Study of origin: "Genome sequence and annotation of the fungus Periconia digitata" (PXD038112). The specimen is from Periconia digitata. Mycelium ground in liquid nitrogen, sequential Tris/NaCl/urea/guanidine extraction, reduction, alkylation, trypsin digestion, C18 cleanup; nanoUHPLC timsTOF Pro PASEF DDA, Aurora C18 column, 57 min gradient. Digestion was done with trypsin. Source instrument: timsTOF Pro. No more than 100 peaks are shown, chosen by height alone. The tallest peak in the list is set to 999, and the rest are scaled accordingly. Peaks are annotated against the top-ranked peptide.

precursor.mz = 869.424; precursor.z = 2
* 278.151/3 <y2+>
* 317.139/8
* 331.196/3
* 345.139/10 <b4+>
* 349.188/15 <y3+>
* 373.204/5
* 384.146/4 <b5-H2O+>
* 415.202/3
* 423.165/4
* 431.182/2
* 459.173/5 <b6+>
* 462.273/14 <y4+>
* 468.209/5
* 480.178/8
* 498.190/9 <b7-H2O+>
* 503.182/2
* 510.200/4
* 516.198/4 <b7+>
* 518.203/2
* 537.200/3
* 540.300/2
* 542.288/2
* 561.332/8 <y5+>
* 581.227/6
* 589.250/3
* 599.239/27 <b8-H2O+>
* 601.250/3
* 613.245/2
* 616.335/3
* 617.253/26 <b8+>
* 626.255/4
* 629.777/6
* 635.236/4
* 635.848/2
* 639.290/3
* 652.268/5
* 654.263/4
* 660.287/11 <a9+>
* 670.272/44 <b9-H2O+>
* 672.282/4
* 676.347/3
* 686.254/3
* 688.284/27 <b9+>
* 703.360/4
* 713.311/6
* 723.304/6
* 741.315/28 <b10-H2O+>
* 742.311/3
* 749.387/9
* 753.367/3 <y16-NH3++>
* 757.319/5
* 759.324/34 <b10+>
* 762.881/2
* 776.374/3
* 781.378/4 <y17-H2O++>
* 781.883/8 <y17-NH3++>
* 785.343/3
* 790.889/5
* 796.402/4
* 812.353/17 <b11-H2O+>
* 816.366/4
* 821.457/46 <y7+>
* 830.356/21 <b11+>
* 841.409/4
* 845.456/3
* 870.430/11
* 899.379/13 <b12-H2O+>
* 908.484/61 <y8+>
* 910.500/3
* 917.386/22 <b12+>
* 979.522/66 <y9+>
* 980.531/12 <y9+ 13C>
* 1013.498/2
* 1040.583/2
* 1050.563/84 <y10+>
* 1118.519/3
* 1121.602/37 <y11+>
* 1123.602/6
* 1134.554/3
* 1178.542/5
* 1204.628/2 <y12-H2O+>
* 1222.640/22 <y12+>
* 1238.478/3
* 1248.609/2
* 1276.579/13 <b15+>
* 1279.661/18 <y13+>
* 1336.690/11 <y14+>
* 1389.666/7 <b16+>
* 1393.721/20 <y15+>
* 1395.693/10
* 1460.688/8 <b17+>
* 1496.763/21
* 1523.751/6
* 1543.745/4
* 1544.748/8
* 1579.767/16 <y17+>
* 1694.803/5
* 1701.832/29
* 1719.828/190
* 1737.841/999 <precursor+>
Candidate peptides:
  GTGEGGGTAAASPYVIAMK	firm, 99%
PTMs: none | Elemental formula: C74H120N20O26S | Calculated monoisotopic mass: 1736.8403 Da | Intensity explained: 78% | From protein: Amino acid permease/ SLC12A domain-containing protein (PDIGIT_LOCUS202, A0A9W4XNX1) | Protein positions: 309-327 | Neutral mass: 1736.833 Da | Order taken from the database: G1-T2, G3-E4, P13-Y14, M18-K19